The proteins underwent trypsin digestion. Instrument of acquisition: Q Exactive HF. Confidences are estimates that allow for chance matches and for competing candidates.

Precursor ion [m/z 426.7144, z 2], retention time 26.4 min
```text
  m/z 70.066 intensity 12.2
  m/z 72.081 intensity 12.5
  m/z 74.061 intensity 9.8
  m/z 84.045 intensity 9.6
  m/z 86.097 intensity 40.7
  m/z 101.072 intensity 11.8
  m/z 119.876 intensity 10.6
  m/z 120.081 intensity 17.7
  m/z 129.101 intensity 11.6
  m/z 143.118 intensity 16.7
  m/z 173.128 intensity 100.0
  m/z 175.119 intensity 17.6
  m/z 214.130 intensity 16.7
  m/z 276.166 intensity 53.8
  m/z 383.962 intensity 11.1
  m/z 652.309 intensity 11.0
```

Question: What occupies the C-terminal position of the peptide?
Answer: Residue: arginine (R).

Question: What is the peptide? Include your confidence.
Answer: {"TVFNDTR": 0.90}

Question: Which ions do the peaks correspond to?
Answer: 72.081 Imm-V | 74.061 a1+ | 120.081 Imm-F | 173.128 a2+ | 175.119 y1+ | 276.166 y2+ | 652.309 y5+

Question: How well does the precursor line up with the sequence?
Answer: m/z (calc) = 426.7141; error = +0.6 ppm.

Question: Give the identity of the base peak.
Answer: At m/z 173.128 the ion is a2+, which denotes the first 2 residues (TV), charge 1+, minus CO.